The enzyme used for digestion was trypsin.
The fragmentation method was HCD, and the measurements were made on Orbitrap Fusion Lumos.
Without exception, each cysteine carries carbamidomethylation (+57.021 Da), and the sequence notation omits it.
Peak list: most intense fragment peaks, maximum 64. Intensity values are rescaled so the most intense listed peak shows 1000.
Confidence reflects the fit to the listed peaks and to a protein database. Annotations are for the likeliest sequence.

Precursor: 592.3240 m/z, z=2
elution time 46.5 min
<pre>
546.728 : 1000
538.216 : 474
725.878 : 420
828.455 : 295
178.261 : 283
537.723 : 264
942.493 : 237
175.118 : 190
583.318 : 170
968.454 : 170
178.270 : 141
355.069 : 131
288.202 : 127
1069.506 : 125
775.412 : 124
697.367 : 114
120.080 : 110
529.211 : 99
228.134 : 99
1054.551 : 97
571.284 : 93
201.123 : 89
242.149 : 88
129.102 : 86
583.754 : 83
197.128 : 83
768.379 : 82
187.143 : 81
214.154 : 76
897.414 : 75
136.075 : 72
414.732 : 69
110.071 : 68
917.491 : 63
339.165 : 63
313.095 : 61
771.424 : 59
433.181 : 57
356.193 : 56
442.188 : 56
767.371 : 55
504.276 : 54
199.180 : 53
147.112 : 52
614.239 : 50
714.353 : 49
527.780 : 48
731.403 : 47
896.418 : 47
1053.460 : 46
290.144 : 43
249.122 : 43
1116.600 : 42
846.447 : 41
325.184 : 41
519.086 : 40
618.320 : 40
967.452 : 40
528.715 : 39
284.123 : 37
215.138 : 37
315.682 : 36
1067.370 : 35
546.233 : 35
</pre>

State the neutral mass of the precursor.
The m/z less the proton mass (1.00728), all multiplied by 2, is 1182.633 Da.

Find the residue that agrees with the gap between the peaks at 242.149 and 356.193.
The interval measures 114.044 and matches asparagine (N), residue mass 114.043.

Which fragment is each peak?
175.118: y1; 214.154: a2; 242.149: b2; 290.144: y2; 339.165: b3-NH3; 356.193: b3; 414.732: y7(2+); 504.276: y4; 583.318: p-H2O(2+); 618.320: y5; 731.403: y6; 828.455: y7; 942.493: y8

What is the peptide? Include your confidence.
QLNPINLTDR
ID confidence: 99%
Not ruled out: n/a